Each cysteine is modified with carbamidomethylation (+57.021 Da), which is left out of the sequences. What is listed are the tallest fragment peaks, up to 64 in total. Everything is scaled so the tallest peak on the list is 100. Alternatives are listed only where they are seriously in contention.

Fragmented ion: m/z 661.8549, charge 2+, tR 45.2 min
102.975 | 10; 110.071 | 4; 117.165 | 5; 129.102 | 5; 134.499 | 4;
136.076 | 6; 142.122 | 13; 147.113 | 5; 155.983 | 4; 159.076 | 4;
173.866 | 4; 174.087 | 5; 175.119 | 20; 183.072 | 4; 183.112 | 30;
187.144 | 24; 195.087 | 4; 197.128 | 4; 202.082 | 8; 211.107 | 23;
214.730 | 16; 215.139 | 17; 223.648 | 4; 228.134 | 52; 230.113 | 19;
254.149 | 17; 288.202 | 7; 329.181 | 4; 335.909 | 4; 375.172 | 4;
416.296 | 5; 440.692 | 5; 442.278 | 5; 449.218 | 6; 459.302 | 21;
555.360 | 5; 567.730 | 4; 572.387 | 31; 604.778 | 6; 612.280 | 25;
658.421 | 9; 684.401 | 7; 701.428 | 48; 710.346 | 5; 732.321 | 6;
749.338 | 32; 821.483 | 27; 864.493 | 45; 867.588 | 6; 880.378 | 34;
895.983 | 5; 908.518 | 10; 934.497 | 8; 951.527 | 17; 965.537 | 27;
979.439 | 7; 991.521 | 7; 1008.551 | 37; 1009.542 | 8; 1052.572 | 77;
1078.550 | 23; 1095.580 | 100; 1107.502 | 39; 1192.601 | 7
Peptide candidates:
#1 LNSGSYELK(carb)LR - 0.90
Modified residues: carbamylation on K9 | Formula: C57H95N17O19 | Monoisotopic mass: 1321.6990 Da | Precursor mass error: -2.8 ppm | Bond coverage: 9 of 10 | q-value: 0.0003 | From protein: Titin (Ttn, A2ASS6) | Protein's organism: Mus musculus | Order not fixed by the main ion series: L1-N2
What each peak is: 136.076 [immonium Y], 174.087 [internal NS-CO], 175.119 [y1], 202.082 [internal NS], 211.107 [b2-NH3], 228.134 [b2], 288.202 [y2], 442.278 [y3-NH3], 459.302 [y3], 555.360 [y4-NH3], 572.387 [y4], 684.401 [y5-NH3], 701.428 [y5], 864.493 [y6], 934.497 [y7-NH3], 951.527 [y7], 991.521 [y8-NH3], 1008.551 [y8], 1078.550 [y9-NH3], 1095.580 [y9], 1192.601 [y10-NH3]

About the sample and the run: Sampled organism(s): Mus musculus. Conditions of this sample: genotype: PABPN1 knockdown (shRNA); extract: acetyl-lysine peptide enrichment. The peptides result from digestion with trypsin. Instrument: Q Exactive.